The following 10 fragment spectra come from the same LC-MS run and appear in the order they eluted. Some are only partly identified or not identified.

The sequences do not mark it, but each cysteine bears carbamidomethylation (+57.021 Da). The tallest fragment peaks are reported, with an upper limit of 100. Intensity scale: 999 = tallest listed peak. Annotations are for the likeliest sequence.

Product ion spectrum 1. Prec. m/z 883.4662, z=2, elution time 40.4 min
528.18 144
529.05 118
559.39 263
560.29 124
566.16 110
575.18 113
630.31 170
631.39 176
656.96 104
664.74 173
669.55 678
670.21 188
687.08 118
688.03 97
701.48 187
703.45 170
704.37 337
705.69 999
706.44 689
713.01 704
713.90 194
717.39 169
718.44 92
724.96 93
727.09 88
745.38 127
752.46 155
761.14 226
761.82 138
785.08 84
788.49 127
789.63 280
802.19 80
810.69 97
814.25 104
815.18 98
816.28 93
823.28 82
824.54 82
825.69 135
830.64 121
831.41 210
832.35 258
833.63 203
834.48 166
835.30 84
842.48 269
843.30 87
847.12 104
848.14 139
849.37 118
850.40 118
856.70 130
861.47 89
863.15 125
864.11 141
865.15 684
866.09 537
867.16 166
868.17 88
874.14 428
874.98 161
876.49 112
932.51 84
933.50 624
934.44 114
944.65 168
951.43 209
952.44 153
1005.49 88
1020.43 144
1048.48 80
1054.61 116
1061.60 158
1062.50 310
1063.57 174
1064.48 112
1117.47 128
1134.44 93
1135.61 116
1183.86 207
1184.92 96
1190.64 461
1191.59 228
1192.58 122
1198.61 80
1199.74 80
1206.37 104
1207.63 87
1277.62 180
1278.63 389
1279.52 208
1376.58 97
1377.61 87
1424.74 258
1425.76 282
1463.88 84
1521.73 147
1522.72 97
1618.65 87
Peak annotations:
630.31: y5
717.39: y6 +S
832.35: y7 +D
933.50: y8 +T
1020.43: y9 +S
1190.64: y11 +GL
1424.74: y13 +PH
713.01: y13 2+
745.38: b8
1048.48: b11 +STD
1135.61: b12 +S
874.14: p-H2O 2+
718.44: y6 isotope
934.44: y8 isotope
1191.59: y11 isotope
1425.76: y13 isotope
Putative peptide: LGAVPHGLSTDSEVVQR via the M+1 peak (0.99)

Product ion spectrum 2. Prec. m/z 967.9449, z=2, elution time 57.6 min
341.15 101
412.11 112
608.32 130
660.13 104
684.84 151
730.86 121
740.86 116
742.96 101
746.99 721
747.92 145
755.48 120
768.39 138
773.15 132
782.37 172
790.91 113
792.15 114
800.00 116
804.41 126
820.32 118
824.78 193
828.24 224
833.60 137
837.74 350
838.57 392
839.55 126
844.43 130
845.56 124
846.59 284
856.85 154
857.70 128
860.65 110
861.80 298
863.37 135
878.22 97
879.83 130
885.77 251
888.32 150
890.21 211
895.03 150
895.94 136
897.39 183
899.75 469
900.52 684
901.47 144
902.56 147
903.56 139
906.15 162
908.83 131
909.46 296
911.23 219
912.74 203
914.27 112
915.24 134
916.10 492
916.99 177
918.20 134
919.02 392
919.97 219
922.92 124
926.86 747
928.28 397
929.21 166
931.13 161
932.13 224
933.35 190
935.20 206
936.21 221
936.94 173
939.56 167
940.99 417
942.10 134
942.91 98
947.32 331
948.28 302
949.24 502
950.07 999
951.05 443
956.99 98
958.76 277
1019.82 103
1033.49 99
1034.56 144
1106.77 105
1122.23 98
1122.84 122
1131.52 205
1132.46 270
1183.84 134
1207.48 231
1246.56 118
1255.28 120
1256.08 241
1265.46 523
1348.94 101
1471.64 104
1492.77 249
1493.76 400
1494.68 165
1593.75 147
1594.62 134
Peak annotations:
341.15: y3 +PPK
820.32: y7
1034.56: y9 +VD
1131.52: y10 +P
1246.56: y11 +D
846.59: y15 2+
900.52: b8
1492.77: b13
1593.75: b14 +T
958.76: p-H2O 2+
901.47: b8 isotope
1594.62: b14 isotope
Putative peptide: EIWDGSDPVDYNTTPPK via the M+1 peak (0.75)

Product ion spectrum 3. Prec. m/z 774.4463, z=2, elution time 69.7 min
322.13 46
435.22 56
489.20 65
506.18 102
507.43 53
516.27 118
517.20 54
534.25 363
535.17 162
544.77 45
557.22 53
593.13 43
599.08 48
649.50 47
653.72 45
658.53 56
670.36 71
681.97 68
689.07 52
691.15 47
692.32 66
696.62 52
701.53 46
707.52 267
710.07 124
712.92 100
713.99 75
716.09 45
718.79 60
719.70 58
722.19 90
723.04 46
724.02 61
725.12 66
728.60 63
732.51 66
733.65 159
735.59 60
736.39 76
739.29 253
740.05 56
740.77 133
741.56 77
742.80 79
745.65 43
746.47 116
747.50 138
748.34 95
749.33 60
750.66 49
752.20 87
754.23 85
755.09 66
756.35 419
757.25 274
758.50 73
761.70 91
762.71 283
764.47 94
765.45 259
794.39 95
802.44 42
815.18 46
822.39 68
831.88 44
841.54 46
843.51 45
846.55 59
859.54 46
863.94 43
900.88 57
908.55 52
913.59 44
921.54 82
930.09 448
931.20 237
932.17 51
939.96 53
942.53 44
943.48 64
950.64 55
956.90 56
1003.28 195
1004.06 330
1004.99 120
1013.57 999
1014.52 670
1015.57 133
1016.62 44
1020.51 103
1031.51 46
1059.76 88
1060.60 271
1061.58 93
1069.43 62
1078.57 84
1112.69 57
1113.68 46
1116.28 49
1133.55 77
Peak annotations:
746.47: y8
1013.57: y11 +PAV
1112.69: y12 +V
322.13: b3 +TGY
435.22: b4 +L
534.25: b5 +V
516.27: b5-H2O
506.18: a5
517.20: b5-H2O isotope
535.17: b5 isotope
1014.52: y11 isotope
1113.68: y12 isotope
Putative peptide: TGYLVPAVTLTLGGGK via the M+1 peak (0.45)

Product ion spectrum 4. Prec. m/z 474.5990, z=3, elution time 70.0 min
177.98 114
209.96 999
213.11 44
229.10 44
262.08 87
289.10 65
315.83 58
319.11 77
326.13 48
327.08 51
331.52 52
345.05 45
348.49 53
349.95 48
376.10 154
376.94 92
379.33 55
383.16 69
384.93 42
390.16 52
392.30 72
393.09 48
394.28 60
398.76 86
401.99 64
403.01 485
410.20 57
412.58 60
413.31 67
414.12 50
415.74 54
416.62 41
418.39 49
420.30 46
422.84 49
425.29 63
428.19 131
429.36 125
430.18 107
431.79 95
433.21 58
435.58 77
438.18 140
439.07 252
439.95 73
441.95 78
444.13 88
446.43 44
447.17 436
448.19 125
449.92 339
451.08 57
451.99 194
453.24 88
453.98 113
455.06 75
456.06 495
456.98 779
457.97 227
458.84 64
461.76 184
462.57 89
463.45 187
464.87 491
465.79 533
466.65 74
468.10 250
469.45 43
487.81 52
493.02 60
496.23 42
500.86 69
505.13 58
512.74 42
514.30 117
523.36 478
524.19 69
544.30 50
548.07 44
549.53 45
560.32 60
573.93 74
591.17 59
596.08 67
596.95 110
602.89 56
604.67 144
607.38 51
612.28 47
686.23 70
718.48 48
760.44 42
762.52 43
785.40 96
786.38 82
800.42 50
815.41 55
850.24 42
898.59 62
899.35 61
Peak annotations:
289.10: y2 +NR
376.10: y3 +S
262.08: y4 2+ +F
604.67: y11 2+
213.11: b2 +VL
413.31: b4 +IS
785.40: b8
898.59: b9 +L
449.92: b9 2+
514.30: b10-H2O 2+
523.36: y4 or b10 2+
Putative peptide: VLISGSLDLFSNR via the M+1 peak (0.70)

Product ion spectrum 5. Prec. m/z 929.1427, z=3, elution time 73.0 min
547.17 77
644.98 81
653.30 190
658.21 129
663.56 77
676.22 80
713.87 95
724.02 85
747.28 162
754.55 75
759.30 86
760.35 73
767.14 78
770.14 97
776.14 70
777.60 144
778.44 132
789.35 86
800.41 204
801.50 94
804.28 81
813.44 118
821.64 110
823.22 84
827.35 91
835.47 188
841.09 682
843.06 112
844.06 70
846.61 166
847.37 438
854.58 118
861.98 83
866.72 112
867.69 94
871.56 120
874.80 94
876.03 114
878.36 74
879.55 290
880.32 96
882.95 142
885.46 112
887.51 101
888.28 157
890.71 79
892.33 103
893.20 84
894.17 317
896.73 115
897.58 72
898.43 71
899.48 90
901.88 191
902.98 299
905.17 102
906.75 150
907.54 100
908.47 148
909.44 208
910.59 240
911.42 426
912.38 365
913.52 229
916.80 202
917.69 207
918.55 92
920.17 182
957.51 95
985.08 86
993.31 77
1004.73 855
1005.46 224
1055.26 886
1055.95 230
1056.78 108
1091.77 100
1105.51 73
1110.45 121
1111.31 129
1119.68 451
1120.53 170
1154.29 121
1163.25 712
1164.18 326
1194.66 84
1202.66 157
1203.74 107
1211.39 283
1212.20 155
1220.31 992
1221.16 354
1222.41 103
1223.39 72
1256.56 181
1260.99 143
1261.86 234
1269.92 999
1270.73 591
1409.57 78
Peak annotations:
653.30: y5
800.41: y6 +F
892.33: y15 2+
1004.73: y17 2+ +PQ
1055.26: y18 2+ +T
1119.68: y19 2+ +E
1163.25: y20 2+ +S
1220.31: y21 2+ +N
547.17: b5
676.22: b6 +E
993.31: b18 2+
1269.92: y22 2+ or y10
801.50: y6 isotope
Putative peptide: FVVNSETPQEVEVGKDIIFTYDVR via the M+1 peak (0.99)

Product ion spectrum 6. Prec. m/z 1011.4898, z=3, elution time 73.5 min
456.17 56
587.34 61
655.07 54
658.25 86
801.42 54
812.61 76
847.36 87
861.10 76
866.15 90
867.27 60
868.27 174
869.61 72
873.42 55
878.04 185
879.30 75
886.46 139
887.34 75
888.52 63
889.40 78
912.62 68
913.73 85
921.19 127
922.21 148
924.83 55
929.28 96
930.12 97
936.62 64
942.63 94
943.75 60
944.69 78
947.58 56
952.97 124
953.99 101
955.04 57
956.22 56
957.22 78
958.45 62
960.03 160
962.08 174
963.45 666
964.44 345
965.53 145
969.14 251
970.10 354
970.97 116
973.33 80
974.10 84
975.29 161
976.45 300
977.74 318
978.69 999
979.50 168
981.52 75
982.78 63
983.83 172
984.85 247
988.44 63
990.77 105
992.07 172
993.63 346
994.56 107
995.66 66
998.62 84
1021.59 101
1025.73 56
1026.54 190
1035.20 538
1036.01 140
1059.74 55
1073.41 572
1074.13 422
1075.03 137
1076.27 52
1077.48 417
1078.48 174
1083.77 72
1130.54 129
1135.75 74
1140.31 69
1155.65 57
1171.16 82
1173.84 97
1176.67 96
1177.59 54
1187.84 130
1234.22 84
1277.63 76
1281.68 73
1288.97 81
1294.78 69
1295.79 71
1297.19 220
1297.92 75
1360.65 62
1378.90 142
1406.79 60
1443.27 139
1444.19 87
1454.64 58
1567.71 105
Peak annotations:
963.45: y8
1077.48: y9 +N
1277.63: y11 +SL
1406.79: y12 +E
952.97: y17 2+
1360.65: y24 2+
878.04: b16 2+
977.74: b18 2+ +SL
1035.20: b19 2+ +N
1176.67: b22 2+ +PGE
1297.19: b24 2+ +QI
1378.90: b25 2+ +Y
1443.27: b26 2+ +E
847.36: b8-H2O
969.14: b18-H2O 2+
964.44: y8 isotope
1078.48: y9 isotope
Putative peptide: SSHLPLTEFDQALDAESLNPGEQIYEK via the M+1 peak (0.99)

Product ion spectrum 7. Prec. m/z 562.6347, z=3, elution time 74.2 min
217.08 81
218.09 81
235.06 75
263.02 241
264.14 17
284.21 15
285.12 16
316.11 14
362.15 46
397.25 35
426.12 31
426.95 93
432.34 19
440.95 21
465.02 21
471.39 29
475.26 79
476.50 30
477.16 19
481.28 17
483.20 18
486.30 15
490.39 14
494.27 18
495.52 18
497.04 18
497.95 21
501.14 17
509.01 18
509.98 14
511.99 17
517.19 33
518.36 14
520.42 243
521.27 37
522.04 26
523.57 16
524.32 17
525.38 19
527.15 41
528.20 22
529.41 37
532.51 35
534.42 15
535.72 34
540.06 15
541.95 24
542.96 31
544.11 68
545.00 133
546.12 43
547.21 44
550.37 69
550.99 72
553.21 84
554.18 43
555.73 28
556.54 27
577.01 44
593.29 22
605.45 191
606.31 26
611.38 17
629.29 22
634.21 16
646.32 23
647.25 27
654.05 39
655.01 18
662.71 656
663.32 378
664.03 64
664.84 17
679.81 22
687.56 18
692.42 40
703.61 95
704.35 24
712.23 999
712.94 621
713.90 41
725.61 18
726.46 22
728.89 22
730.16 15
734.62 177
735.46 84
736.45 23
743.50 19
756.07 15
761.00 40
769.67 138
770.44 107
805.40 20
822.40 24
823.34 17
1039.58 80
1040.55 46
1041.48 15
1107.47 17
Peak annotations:
218.09: y2 +AK
593.29: y5 +FLD
692.42: y6 +V
805.40: y7 +L
1039.58: y9 +PH
520.42: y9 2+
577.01: y10 2+ +I
605.45: y11 2+ +G
662.71: y12 2+ +N(deam)
712.23: y13 2+ +V
263.02: b2 +FD
362.15: b3 +V
647.25: b6 +N(deam)GI
497.95: b9 2+ +PHL
547.21: b10 2+ +V
734.62: b13 2+ +FLD
703.61: y13-H2O 2+
517.19: b5-NH3
629.29: b6-H2O
235.06: a2
518.36: b5-NH3 isotope
1040.55: y9 isotope
Putative peptide: FDVN(deam)GIPHLVFLDAK (0.98)

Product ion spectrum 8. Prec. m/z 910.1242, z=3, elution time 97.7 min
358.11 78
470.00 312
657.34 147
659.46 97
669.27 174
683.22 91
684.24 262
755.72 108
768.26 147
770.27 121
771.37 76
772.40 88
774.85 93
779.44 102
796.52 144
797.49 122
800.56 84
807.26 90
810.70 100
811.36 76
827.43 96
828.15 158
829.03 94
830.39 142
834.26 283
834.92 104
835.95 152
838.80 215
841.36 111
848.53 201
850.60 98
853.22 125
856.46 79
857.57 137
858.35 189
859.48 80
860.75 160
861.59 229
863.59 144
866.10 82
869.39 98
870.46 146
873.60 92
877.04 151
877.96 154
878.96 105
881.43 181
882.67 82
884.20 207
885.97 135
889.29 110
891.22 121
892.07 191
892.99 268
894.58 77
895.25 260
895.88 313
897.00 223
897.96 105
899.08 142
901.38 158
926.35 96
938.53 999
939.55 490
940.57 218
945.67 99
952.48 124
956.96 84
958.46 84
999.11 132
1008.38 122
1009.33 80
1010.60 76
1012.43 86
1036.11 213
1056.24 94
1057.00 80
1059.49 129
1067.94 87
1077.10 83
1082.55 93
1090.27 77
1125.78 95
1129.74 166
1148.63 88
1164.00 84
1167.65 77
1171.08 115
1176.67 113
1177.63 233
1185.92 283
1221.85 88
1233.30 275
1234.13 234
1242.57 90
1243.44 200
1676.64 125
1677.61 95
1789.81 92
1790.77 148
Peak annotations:
358.11: y3 +NPK
657.34: y6 +VSL
841.36: y8 +AL
938.53: y9 +P
470.00: y9 2+
779.44: y14 2+
860.75: y15 2+ +Y
945.67: y17 2+ +AV
1067.94: y19 2+ +LM
1233.30: y22 2+ +SED
1008.38: b9
774.85: b13 2+
1676.64: b14 +K
838.80: b14 2+
1789.81: b15 +I
895.88: b15 2+
1036.11: b18 2+ +PAL
1185.92: b21 2+ +VSL
1242.57: b22 2+ +N
939.55: y9 isotope
1009.33: b9 isotope
1677.61: b14 isotope
Putative peptide: DFSEDLMAVYDFDKIPALVSLNPK via the M+1 peak (0.99)

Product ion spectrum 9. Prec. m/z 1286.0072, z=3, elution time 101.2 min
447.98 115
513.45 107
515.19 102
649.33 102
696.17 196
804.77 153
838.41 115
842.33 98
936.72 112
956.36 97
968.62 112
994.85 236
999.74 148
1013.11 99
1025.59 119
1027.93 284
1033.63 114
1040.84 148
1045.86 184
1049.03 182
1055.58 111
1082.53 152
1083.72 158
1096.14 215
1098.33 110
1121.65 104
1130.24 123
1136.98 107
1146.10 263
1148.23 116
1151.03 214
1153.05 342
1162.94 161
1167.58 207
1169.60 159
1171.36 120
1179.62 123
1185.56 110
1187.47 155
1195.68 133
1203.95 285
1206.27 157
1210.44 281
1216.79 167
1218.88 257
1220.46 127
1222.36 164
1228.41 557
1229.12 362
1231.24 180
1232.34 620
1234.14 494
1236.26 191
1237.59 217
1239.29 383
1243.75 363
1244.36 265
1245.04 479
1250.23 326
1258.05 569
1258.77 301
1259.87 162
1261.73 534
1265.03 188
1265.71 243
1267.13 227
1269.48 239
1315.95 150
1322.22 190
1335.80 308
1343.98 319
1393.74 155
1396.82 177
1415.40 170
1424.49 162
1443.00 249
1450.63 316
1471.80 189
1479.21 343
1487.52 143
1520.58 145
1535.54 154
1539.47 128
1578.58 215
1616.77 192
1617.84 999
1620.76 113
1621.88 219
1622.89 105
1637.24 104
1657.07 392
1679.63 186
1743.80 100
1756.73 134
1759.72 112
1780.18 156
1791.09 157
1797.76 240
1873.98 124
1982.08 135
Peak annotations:
956.36: y8
1055.58: y9 +V
1169.60: y10 +N
1982.08: y17
1479.21: y26 2+
1657.07: y30 2+
1229.12: y33 3+ +CVI
1082.53: b11
1195.68: b12 +I
1873.98: b18
1179.62: b22 2+
1243.75: b23 2+ +E
1343.98: b25 2+ +EA
1450.63: b27 2+ +NV
1637.24: b30 2+ +PYI
1033.63: b20-H2O 2+
1167.58: y20 2+ or a12
Putative peptide: GLCVIAGNISPIDVITHLPILCEEANVPYIYVSSK via the M+1 peak (0.60)

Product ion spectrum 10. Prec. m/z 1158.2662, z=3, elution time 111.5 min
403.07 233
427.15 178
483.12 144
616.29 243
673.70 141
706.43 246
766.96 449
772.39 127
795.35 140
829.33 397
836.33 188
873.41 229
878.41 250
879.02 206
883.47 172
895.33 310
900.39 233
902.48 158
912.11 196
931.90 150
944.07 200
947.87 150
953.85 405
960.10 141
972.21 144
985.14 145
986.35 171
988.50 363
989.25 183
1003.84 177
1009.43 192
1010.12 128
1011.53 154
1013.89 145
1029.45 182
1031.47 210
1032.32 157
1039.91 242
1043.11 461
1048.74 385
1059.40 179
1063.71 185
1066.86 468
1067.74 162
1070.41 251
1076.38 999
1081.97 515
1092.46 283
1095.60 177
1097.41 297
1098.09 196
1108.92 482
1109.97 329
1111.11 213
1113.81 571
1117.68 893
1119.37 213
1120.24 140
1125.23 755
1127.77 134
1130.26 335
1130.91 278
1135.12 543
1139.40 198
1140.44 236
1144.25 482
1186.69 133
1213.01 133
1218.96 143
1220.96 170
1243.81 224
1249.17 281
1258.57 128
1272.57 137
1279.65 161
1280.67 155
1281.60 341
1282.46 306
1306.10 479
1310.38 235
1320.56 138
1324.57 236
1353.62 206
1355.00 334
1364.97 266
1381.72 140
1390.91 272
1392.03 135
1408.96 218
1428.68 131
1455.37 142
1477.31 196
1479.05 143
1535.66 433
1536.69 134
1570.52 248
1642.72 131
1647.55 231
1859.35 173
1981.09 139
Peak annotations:
403.07: y3 +DLR
616.29: y5 +NV
772.39: y7 +VG
829.33: y8 +G
900.39: y9 +A
1031.47: y10 +M
947.87: y18 2+
1097.41: y21 2+ +IAD
1381.72: y27 2+
483.12: b5
1095.60: b11
1279.65: b13 +AI
912.11: b18 2+
1428.68: b29 2+
1535.66: b31 2+ +NV
1081.97: b22-H2O 2+
1032.32: y10 isotope
1280.67: b13 isotope
Putative peptide: SNIPANNSALIAIIADEDTVTGFLMAGVGNVDLR via the M+1 peak (0.90)

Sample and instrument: Protease used: trypsin. Precursors were fragmented using CID. MS2 resolution: low (0.5 m/z tolerance).